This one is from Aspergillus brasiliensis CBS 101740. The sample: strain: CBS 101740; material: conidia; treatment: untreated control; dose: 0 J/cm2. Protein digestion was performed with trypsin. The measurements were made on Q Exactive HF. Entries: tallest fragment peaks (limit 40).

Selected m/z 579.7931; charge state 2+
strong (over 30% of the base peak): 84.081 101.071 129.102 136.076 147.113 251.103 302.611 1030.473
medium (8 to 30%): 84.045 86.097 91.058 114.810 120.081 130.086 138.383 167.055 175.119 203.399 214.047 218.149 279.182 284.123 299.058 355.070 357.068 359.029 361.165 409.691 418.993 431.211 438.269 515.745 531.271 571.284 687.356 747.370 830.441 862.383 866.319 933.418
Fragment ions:
147.113,y1+ +K
218.149,y2+ +A
747.370,y6+
862.383,y7+ +D
933.418,y8+ +A
1030.473,y9+ +P
515.745,y9++
129.102,y1-H2O+
130.086,y1-NH3+
279.182,b3-H2O+
571.284,prec-NH3++
284.123,internal PAD
84.045,immonium E-H2O
84.081,immonium K-NH3
Rank 1: KPADWVDEAK
P(correct): 0.99
Monoisotopic mass: 1157.5717 Da
Precursor error: -0.0 ppm
Share of listed intensity explained: 46%
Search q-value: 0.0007
Protein: Calnexin (ASPBRDRAFT_27695, A0A1L9USY7)
Location: 262-271
Protein's organism: Aspergillus brasiliensis
Order not fixed by the main ion series: W5-E8